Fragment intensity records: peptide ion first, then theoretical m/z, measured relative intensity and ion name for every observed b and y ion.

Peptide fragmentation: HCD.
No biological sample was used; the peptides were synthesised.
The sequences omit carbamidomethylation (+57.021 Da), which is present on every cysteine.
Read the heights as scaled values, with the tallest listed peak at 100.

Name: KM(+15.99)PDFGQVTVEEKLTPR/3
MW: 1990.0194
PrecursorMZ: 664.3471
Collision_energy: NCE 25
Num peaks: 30
175.119 5 y1
272.172 4 y2
276.138 23 b2
307.703 4 y5^2+
372.224 4 y6^2+
373.219 8 y3
410.687 2 b7^2+
436.745 2 y7^2+
460.221 3 b8^2+
486.303 8 y4
488.217 2 b4
510.745 6 b9^2+
536.803 7 y9^2+
586.338 3 y10^2+
614.398 4 y5
678.878 3 y12^2+
752.412 10 y13^2+
809.911 3 b14^2+
809.925 3 y14^2+
820.366 6 b7
858.452 100 y15^2+
872.484 12 y7
919.434 4 b8
931.969 12 y16^2+
971.552 7 y8
1072.600 7 y9
1119.550 2 b10
1171.668 4 y10
1248.593 2 b11
1377.635 2 b12

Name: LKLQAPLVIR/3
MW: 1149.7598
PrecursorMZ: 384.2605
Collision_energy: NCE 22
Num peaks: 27
144.605 1 y2^2+
175.119 6 y1
194.139 4 y3^2+
242.186 3 b2
250.681 1 y4^2+
277.687 9 b5^2+
288.203 24 y2
299.208 100 y5^2+
326.213 17 b6^2+
334.726 4 y6^2+
355.270 1 b3
382.755 1 b7^2+
387.271 68 y3
398.756 1 y7^2+
432.289 1 b8^2+
455.298 1 y8^2+
483.329 4 b4
500.355 29 y4
519.345 10 y9^2+
554.366 15 b5
597.408 35 y5
651.419 3 b6
668.445 3 y6
764.503 5 b7
796.504 1 y7
863.571 1 b8
909.588 1 y8

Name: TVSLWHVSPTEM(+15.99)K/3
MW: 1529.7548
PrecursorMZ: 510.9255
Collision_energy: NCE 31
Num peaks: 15
147.113 7 y1
201.123 50 b2
288.155 2 b3
294.148 22 y2
311.149 3 y5^2+
472.729 31 y8^2+
565.769 35 y9^2+
621.291 20 y5
622.311 10 y10^2+
665.827 100 y11^2+
708.323 45 y6
715.361 7 y12^2+
807.392 37 y7
944.451 25 y8
1130.530 7 y9